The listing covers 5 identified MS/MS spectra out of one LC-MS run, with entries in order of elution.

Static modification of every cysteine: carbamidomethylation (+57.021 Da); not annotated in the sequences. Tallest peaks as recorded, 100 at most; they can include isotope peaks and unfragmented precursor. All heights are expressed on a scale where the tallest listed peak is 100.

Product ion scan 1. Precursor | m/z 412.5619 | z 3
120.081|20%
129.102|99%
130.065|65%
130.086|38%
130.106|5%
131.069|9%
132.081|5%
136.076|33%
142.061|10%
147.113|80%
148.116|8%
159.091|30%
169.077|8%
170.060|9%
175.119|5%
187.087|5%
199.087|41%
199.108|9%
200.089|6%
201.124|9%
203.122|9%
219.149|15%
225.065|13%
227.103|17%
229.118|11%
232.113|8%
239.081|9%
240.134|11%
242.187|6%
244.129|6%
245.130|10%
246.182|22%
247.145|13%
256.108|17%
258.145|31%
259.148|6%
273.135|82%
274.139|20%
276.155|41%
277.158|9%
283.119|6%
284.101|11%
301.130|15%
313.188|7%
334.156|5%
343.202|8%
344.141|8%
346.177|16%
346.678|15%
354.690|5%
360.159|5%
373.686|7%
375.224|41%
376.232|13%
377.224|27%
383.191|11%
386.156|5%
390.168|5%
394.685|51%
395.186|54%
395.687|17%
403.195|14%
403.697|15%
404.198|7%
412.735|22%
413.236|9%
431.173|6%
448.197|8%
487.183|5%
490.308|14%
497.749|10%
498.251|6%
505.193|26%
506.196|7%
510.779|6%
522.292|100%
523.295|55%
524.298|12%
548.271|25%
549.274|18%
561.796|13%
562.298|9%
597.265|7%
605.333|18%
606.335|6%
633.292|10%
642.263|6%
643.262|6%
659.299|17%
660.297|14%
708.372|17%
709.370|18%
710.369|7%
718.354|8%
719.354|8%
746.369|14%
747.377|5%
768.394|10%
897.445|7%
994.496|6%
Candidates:
* LKPEYDIMVK (confidence 99%)
Molecular formula: C57H94N12O16S | Bond coverage: 9 of 9
Annotation:
129.102: y1-H2O
147.113: y1
130.086: y1-NH3
136.076: Y immonium
377.224: y3
505.193: internal-PEYD
246.182: y2
605.333: y5
746.369: b6
490.308: y4
561.796: y9 2+
497.749: y8 2+
768.394: y6
562.298: y9 2+ isotope
148.116: y1 isotope
506.196: internal-PEYD isotope
897.445: y7
373.686: b6 2+
242.187: b2
606.335: y5 isotope
498.251: y8 2+ isotope
994.496: y8
390.168: internal-PEY
360.159: internal-DIM
747.377: b6 isotope
130.106: y1-H2O isotope

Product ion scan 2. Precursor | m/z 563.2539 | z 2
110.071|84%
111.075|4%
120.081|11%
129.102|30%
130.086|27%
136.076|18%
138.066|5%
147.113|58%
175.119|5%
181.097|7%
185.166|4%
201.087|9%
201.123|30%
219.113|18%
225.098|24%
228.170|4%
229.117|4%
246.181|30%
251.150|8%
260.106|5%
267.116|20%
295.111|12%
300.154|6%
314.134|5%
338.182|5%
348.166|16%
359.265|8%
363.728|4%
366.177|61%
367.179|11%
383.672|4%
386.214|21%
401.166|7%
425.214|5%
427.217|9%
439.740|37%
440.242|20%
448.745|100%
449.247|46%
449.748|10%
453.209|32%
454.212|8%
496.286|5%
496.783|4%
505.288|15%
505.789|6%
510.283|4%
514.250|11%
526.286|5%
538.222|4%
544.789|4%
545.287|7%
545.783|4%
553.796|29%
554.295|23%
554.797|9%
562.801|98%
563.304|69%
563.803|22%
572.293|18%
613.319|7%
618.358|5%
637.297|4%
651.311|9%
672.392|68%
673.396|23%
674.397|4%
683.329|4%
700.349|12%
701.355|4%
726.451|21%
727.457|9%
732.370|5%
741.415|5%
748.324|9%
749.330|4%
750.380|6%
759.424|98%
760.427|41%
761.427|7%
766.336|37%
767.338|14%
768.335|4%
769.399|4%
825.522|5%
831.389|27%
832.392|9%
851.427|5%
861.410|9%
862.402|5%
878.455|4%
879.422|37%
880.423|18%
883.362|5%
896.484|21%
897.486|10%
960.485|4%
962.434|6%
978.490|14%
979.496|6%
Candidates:
* YMMQWPGGR (confidence 90%)
Molecular formula: C50H72N14O12S2 | Bond coverage: 6 of 8
Annotation:
831.389: y7
386.214: y4
267.116: a2
572.293: y5
136.076: Y immonium
700.349: y6
295.111: b2
832.392: y7 isotope
962.434: y8
175.119: y1
683.329: y6-NH3
701.355: y6 isotope

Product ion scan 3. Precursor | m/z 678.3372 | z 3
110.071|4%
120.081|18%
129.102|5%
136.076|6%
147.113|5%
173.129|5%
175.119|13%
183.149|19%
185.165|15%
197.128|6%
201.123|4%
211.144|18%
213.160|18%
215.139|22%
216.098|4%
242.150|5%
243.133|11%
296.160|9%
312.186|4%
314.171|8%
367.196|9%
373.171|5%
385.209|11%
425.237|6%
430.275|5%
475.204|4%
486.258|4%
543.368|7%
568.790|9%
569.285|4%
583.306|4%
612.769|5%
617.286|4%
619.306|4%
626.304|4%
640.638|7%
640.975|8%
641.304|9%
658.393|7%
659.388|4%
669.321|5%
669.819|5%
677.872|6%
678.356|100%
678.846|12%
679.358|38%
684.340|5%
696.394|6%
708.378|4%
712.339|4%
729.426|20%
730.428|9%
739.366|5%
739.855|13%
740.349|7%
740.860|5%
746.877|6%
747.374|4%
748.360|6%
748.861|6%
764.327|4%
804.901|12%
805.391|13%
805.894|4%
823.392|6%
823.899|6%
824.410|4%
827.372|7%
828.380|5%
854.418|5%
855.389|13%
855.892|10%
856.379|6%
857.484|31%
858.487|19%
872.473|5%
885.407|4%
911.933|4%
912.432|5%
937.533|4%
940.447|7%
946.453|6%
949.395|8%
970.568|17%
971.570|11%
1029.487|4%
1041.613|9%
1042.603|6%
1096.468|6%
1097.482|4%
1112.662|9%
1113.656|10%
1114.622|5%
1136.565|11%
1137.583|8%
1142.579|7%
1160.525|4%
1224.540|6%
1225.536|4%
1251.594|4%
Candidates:
* LPITGDVIGAFGQM(+15.99)M(+15.99)SAHR (confidence 99%)
Molecular formula: C87H141N25O27S2 | Bond coverage: 10 of 18
Annotation:
183.149: a2
120.081: F immonium
211.144: b2
175.119: y1
855.389: y16 2+
855.892: y16 2+ isotope
641.304: y18 3+ 2nd isotope
640.975: y18 3+ isotope
949.395: y8
640.638: y18 3+
1224.540: y11
696.394: b7
823.392: y16-CH4SO 2+
823.899: y16-CH4SO 2+ isotope
1096.468: y9
669.321: y12 2+
612.769: y11 2+
912.432: y17 2+ isotope
242.150: internal-IGA
373.171: internal-TGDV
669.819: y12 2+ isotope
828.380: y7-CH4SO
1160.525: y11-CH4SO
110.071: H immonium
764.327: y6
1225.536: y11 isotope
885.407: y8-CH4SO
937.533: b10
583.306: internal-PITGDV
911.933: y17 2+
475.204: y8 2+
617.286: y5
Looks chimeric with: EIAALQADLGVVR [z=2] - b2 243.133, b3 314.171, b4 385.209, y4 430.275, y6 658.393, y7 729.426, y8 857.484, y9 970.568, y10 1041.613

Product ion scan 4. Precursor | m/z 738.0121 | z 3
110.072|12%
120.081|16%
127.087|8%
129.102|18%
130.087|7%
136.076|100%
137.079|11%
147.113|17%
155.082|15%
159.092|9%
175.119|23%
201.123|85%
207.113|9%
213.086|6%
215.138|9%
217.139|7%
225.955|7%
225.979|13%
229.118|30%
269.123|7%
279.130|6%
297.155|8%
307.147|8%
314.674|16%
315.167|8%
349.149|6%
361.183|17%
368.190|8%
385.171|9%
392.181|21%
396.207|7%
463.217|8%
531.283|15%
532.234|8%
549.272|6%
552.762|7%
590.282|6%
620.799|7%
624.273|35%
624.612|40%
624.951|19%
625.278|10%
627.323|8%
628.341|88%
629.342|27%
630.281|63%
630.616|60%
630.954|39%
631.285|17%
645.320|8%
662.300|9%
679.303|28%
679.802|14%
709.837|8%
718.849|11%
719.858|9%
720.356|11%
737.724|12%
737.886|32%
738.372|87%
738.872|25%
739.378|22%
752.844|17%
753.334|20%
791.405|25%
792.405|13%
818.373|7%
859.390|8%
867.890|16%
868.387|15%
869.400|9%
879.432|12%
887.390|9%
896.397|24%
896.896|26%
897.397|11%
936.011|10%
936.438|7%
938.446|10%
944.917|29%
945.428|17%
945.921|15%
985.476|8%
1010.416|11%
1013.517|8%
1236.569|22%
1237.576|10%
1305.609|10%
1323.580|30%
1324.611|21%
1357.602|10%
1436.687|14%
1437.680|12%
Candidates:
* (-17.03)-QLVPGTEFPLHQENSNMCK (confidence 90%)
Molecular formula: C95H146N26O31S2 | Bond coverage: 8 of 18
Annotation:
630.281: y16 3+
630.616: y16 3+ isotope
630.954: y16 3+ 2nd isotope
944.917: y16 2+
679.303: y11 2+
896.896: y15 2+ isotope
896.397: y15 2+
129.102: y1-H2O
752.844: y12 2+
147.113: y1
631.285: y16 3+ 3rd isotope
120.081: F immonium
867.890: y14 2+
868.387: y14 2+ isotope
679.802: y11 2+ isotope
110.072: H immonium
897.397: y15 2+ 2nd isotope
1010.416: y8
1357.602: y11
887.390: y15-H2O 2+
207.113: b2-H2O
307.147: y2
130.087: y1-NH3

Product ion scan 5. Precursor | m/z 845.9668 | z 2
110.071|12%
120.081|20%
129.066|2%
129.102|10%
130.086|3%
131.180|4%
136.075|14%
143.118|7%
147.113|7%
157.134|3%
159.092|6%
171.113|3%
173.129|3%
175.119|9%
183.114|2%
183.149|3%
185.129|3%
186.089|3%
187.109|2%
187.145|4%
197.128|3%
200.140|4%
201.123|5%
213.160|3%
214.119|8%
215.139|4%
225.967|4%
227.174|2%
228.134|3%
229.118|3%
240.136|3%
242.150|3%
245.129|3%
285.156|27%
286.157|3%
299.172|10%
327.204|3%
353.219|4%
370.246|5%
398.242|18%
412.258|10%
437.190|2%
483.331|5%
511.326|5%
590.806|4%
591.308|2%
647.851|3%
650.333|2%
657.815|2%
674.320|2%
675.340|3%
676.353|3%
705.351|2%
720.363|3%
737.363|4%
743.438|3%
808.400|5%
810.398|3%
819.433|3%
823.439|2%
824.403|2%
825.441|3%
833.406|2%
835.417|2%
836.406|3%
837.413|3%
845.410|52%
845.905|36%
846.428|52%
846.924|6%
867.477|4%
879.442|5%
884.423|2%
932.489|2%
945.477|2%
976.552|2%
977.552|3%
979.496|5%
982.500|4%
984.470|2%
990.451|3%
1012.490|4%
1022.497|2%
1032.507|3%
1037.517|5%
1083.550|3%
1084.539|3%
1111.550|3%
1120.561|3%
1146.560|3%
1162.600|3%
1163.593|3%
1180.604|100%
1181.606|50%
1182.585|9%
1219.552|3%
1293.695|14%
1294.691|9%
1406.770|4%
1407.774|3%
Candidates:
* VNALLPTDTFITVMR (confidence 99%)
Molecular formula: C76H127N19O22S | Bond coverage: 8 of 14
Annotation:
1180.604: y10
1181.606: y10 isotope
285.156: b3
120.081: F immonium
398.242: b4
1293.695: y11
412.258: internal-NALL
299.172: internal-NAL
175.119: y1
1294.691: y11 isotope
214.119: b2
370.246: a4
483.331: a5
511.326: b5
201.123: internal-TV
1406.770: y12
215.139: internal-IT
590.806: y10 2+
187.145: internal-IT-CO
867.477: y7
982.500: y8
1407.774: y12 isotope
1083.550: y9
186.089: internal-NA
185.129: internal-AL
197.128: internal-IT-H2O
157.134: internal-AL-CO
1162.600: y10-H2O
173.129: internal-TV-CO
675.340: internal-PTDTFI
286.157: b3 isotope
591.308: y10 2+ isotope
183.114: internal-TV-H2O
227.174: internal-LL

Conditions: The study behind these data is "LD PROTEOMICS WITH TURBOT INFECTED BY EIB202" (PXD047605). Derived from Scophthalmus maximus. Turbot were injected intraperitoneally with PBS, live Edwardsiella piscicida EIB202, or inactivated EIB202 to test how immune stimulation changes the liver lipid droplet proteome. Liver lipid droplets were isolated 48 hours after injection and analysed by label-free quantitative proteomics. The sample: material: liver lipid droplets; time: 48 hours post-injection; treatment: PBS injection (control). Enzyme used for proteolysis: trypsin. Mass spectrometer: Q Exactive HF. Fragmentation method: HCD.